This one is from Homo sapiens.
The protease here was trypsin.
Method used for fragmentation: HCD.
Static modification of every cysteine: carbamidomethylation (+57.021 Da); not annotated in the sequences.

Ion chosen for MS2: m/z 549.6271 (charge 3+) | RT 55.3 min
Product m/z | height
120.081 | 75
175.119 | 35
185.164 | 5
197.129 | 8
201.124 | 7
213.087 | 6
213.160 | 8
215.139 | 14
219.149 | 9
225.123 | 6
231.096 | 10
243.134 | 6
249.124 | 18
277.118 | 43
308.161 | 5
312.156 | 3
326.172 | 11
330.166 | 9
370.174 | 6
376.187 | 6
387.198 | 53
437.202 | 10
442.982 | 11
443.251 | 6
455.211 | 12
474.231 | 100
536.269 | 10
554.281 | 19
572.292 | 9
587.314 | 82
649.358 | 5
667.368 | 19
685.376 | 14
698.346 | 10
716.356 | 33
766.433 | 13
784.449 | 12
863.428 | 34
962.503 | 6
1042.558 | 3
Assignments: 175.119 y1 +R | 387.198 y3 +PD | 474.231 y4 +S | 587.314 y5 +L | 716.356 y6 +E | 863.428 y7 +F | 962.503 y8 +V | 243.134 b2 +Q[Deamidated]L | 572.292 b5 +TEV | 685.376 b6 +L | 784.449 b7 +V | 370.174 y3-NH3 | 698.346 y6-H2O | 225.123 b2-H2O | 326.172 b3-H2O | 455.211 b4-H2O | 554.281 b5-H2O | 667.368 b6-H2O | 766.433 b7-H2O | 215.139 a2 | 185.164 int. VL-CO | 201.124 int. LS | 213.087 int. PD | 213.160 int. VL | 231.096 int. TE | 249.124 int. FE-CO | 277.118 int. FE | 312.156 int. TEV-H2O | 330.166 int. TEV | 376.187 int. VFE | 443.251 int. LTEV | 120.081 imm. F
Call: Q[Deamidated]LTEVLVFELSPDR, probability 0.99
Modified residues: deamidation on Q1; Formula: C74H119N17O25; Theoretical neutral mass: 1645.8563 Da; Share of listed intensity explained: 92%; Protein: Exocyst complex component 8 (EXOC8, Q8IYI6); Location: 389-402; Organism: Homo sapiens